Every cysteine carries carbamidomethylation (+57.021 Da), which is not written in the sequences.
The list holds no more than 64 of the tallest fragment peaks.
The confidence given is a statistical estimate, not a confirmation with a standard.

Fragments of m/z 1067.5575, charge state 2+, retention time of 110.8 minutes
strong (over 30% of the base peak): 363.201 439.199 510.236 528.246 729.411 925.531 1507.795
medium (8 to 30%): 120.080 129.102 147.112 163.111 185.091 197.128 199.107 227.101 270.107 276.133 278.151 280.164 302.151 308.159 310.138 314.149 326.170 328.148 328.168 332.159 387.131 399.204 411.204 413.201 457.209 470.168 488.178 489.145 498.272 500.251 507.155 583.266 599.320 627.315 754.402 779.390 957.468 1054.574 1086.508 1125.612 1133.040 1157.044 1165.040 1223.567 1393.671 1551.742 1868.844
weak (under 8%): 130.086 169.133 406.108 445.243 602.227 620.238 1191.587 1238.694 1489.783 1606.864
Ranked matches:
* EPVMAVPGDLAEPVPSLDLGK	firm, 99%
Modifications: none | Chemical formula: C95H156N22O31S | Calculated monoisotopic mass: 2133.1028 Da | Error: -1.1 ppm | Bonds covered: 11 of 20 | Protein's organism: Mus musculus | Measured neutral mass: 2133.100 Da
Annotation: 147.112 y1, 729.411 y7, 925.531 y9, 1054.574 y10, 1125.612 y11, 1238.694 y12, 1507.795 y15, 754.402 y15^2+, 1606.864 y16, 227.101 b2, 326.170 b3, 457.209 b4, 528.246 b5, 627.315 b6, 129.102 y1-H2O, 130.086 y1-NH3, 1489.783 y15-H2O, 308.159 b3-H2O, 439.199 b4-H2O, 510.236 b5-H2O, 199.107 a2, 500.251 a5, 599.320 a6, 169.133 int. PV-CO, 185.091 int. PS, 197.128 int. PV, 270.107 int. PGD, 302.151 int. VMA, 328.168 int. PVM, 399.204 int. PVMA, 413.201 int. PSLD, 498.272 int. PVMAV, 583.266 int. PGDLAE

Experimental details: In terms of species, the sample is from Mus musculus. Sample conditions: strain: C57BL/6J; material: quadriceps muscle; extract: multiplexed kinase inhibitor bead enrichment. Proteins were subjected to digestion with trypsin. The peptide ions were fragmented by HCD; the mass spectrometer was Q Exactive HF.